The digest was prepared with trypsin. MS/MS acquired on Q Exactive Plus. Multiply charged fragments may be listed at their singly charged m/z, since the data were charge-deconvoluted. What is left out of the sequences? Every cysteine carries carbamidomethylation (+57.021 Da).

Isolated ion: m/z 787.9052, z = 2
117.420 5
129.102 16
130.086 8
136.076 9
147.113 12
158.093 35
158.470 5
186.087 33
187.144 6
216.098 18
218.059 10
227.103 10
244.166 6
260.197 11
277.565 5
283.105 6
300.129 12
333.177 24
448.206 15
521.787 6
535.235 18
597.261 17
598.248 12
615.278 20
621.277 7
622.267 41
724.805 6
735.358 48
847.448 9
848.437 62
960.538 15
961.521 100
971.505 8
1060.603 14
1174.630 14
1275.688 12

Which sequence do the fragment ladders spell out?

Precursor record: m/z 787.9052 | charge 2+ | neutral mass 1573.796 Da.

From the C-terminus, the y series, with water plus one proton (19.018) as its origin:
y1 147.113: +128.095 = K
y? 333.177: +186.064 = a gap (could be W, or A + D, or E + G, in either order)
y? 448.206: +115.029 = maybe D
y? 535.235: +87.029 = S
y? 622.267: +87.032 = S
y? 735.358: +113.091 = L/I
y? 848.437: +113.079 = L/I
y? 961.521: +113.084 = L/I
y? 1174.630: +213.109 = a gap (could be G + R, or N + V, in either order)
y? 1275.688: +101.058 = T
Going from the last y ion to the whole peptide (MH+): 299.12 = a gap of unknown composition

For the b series, read from the N-terminus and start from a proton (1.007):
b2 186.087: +185.080 = a gap (could be A + N, or G + Q, in either order)
b3 300.129: +114.042 = N

Reading, N- to C-terminus: <gap 185.080>NT<gap 213.109>LLLSS<gap 115.029><gap 186.064>K (unresolved stretches are given as masses). I and L are not distinguished.

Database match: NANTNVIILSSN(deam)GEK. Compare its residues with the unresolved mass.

185.080 = NA (calculated 185.080)
213.109 = NV (calculated 213.111)
115.029 = N(deam) (calculated 115.027)
186.064 = GE (calculated 186.064)
Calculated mass 1573.795 Da; observed 1573.796 Da.

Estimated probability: 0.99
Peak labels: y1 147.113, y3 333.177, y4 448.206, y5 535.235, y6 622.267, y7 735.358, y8 848.437, y9 961.521, y11 1174.630, y12 1275.688, b2 186.087, b3 300.129, y1-18 129.102, y1-17 130.086, b3-17 283.105, b6-17 597.261, a2 158.093, internal NT 216.098